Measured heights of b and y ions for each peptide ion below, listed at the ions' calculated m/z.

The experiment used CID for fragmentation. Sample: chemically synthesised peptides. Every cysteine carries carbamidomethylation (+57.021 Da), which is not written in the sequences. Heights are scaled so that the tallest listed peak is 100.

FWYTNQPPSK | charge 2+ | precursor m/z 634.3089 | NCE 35
234.145 ... 1 [y2]
331.198 ... 4 [y3]
334.155 ... 45 [b2]
386.203 ... 1 [y7^2]
428.250 ... 56 [y4]
467.735 ... 3 [y8^2]
497.218 ... 10 [b3]
556.309 ... 10 [y5]
560.775 ... 6 [y9^2]
598.266 ... 7 [b4]
670.352 ... 14 [y6]
712.309 ... 4 [b5]
771.400 ... 35 [y7]
840.367 ... 30 [b6]
934.463 ... 100 [y8]
937.420 ... 2 [b7]
1034.473 ... 1 [b8]
1120.542 ... 1 [y9]
1121.505 ... 4 [b9]

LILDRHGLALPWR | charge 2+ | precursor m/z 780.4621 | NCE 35
227.175 ... 1 [b2]
340.259 ... 1 [b3]
361.198 ... 1 [y2]
378.232 ... 1 [y6^2]
403.238 ... 1 [b7^2]
455.286 ... 1 [b4]
458.251 ... 15 [y3]
475.272 ... 2 [y8^2]
495.298 ... 2 [b9^2]
551.840 ... 3 [b10^2]
553.323 ... 100 [y9^2]
571.335 ... 6 [y4]
600.367 ... 1 [b11^2]
610.836 ... 2 [y10^2]
611.388 ... 14 [b5]
642.372 ... 8 [y5]
667.378 ... 4 [y11^2]
693.406 ... 2 [b12^2]
723.920 ... 2 [y12^2]
748.446 ... 11 [b6]
755.456 ... 4 [y6]
805.468 ... 2 [b7]
812.478 ... 16 [y7]
918.552 ... 3 [b8]
949.537 ... 33 [y8]
989.589 ... 7 [b9]
1102.673 ... 25 [b10]
1105.638 ... 1 [y9]
1199.726 ... 1 [b11]
1220.665 ... 1 [y10]
1333.749 ... 1 [y11]
1385.805 ... 7 [b12]

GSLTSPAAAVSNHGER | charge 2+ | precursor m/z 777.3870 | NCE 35
258.145 ... 1 [b3]
304.162 ... 1 [y2]
359.193 ... 2 [b4]
361.183 ... 6 [y3]
435.215 ... 1 [y8^2]
446.225 ... 4 [b5]
470.733 ... 2 [y9^2]
498.242 ... 8 [y4]
506.252 ... 1 [y10^2]
543.277 ... 1 [b6]
554.778 ... 40 [y11^2]
598.294 ... 25 [y12^2]
612.285 ... 7 [y5]
614.314 ... 2 [b7]
625.810 ... 1 [b14^2]
648.818 ... 25 [y13^2]
685.352 ... 4 [b8]
690.331 ... 1 [b15^2]
699.317 ... 39 [y6]
705.360 ... 8 [y14^2]
748.876 ... 3 [y15^2]
756.389 ... 4 [b9]
798.385 ... 26 [y7]
855.457 ... 5 [b10]
869.422 ... 33 [y8]
940.460 ... 18 [y9]
942.489 ... 2 [b11]
1011.497 ... 8 [y10]
1056.532 ... 1 [b12]
1108.549 ... 100 [y11]
1193.591 ... 7 [b13]
1195.581 ... 18 [y12]
1250.612 ... 2 [b14]
1296.629 ... 3 [y13]
1379.655 ... 3 [b15]

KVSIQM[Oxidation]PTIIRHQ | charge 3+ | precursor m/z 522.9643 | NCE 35
147.076 ... 1 [y1]
158.105 ... 1 [b3^2]
220.622 ... 1 [y3^2]
228.171 ... 5 [b2]
277.164 ... 4 [y4^2]
278.676 ... 3 [b5^2]
284.135 ... 3 [y2]
315.203 ... 2 [b3]
333.706 ... 3 [y5^2]
352.194 ... 7 [b6^2]
384.230 ... 2 [y6^2]
400.720 ... 4 [b7^2]
428.287 ... 17 [b4]
432.756 ... 26 [y7^2]
440.236 ... 15 [y3]
451.244 ... 9 [b8^2]
506.274 ... 19 [y8^2]
507.786 ... 18 [b9^2]
553.320 ... 33 [y4]
556.345 ... 10 [b5]
564.328 ... 1 [b10^2]
570.303 ... 6 [y9^2]
626.845 ... 14 [y10^2]
642.379 ... 8 [b11^2]
666.405 ... 27 [y5]
670.361 ... 91 [y11^2]
703.381 ... 13 [b6]
710.908 ... 59 [b12^2]
719.895 ... 100 [y12^2]
767.452 ... 5 [y6]
800.433 ... 1 [b7]
864.505 ... 22 [y7]
901.481 ... 3 [b8]
1011.540 ... 1 [y8]
1014.565 ... 1 [b9]
1127.649 ... 1 [b10]

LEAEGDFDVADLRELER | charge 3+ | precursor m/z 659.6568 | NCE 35
243.134 ... 8 [b2]
304.162 ... 1 [y2]
314.171 ... 2 [b3]
351.698 ... 1 [y5^2]
408.240 ... 3 [y6^2]
417.246 ... 3 [y3]
443.214 ... 2 [b4]
465.754 ... 1 [y7^2]
500.235 ... 1 [b5]
501.272 ... 1 [y8^2]
546.288 ... 2 [y4]
550.807 ... 3 [y9^2]
608.320 ... 1 [y10^2]
615.262 ... 4 [b6]
681.854 ... 4 [y11^2]
702.389 ... 1 [y5]
716.341 ... 3 [b13^2]
739.368 ... 3 [y12^2]
762.330 ... 1 [b7]
767.878 ... 23 [y13^2]
780.862 ... 1 [b14^2]
815.473 ... 1 [y6]
832.400 ... 15 [y14^2]
867.918 ... 100 [y15^2]
877.357 ... 1 [b8]
930.500 ... 1 [y7]
932.440 ... 6 [y16^2]
976.426 ... 1 [b9]
1001.537 ... 1 [y8]
1047.463 ... 1 [b10]
1100.606 ... 1 [y9]
1162.490 ... 1 [b11]
1560.718 ... 1 [b14]